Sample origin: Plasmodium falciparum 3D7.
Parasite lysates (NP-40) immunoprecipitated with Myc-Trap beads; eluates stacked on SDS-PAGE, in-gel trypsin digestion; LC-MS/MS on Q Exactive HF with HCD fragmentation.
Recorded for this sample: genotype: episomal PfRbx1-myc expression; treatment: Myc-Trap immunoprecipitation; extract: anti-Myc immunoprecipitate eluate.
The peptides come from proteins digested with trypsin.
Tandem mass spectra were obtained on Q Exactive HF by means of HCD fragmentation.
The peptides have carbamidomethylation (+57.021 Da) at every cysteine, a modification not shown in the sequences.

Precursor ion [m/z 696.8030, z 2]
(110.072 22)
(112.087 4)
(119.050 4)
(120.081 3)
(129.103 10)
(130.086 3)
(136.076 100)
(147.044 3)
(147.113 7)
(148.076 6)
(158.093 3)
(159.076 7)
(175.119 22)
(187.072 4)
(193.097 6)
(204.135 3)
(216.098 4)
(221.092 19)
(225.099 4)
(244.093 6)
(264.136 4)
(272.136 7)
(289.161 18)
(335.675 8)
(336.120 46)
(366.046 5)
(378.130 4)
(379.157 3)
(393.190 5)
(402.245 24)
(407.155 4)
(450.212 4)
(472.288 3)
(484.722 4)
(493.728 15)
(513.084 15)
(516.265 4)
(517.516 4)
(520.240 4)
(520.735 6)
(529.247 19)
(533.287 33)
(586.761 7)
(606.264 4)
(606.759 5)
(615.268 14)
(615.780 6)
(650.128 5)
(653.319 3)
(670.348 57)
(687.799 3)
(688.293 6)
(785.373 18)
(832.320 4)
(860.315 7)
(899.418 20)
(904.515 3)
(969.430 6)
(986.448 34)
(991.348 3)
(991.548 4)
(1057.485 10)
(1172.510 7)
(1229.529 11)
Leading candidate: YGDASNDHMLNR
Estimated probability: 99%
Chemical formula: C56H85N19O21S | Calculated mass: 1391.5888 Da | Precursor error: +1.9 ppm | Backbone bonds with an ion: 11 of 11 | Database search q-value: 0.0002 | From protein: Erythrocyte membrane-associated antigen (PF3D7_0703500, Q8IC35)
Interpreted peaks: imm. Y at 136.08 | y5 at 670.35 | b3 at 336.12 | y8 at 986.45 | y4 at 533.29 | y3 at 402.25 | y1 at 175.12 | imm. H at 110.07 | y7 at 899.42 | b2 at 221.09 | y9++ at 529.25 | y2 at 289.16 | y6 at 785.37 | y8++ at 493.73 | y11++ at 615.27 | y11 at 1229.53 | y9 at 1057.49 | internal AS at 159.08 | y10++ at 586.76 | y10 at 1172.51 | y2-NH3 at 272.14 | b8 at 860.32 | y8-NH3 at 969.43 | y9-NH3++ at 520.74 | internal GDA at 244.09 | a2 at 193.10 | precursor-NH3++ at 688.29 | y11-NH3++ at 606.76 | y6++ at 393.19 | y11-H2O++ at 606.26 | internal DA at 187.07 | a8 at 832.32 | imm. R-NH3 at 112.09 | y7++ at 450.21 | y9-H2O++ at 520.24 | y4-NH3 at 516.27 | y8-H2O++ at 484.72 | b4 at 407.16 | b9 at 991.35 | y1-NH3 at 158.09 | y5-NH3 at 653.32 | precursor-H2O++ at 687.80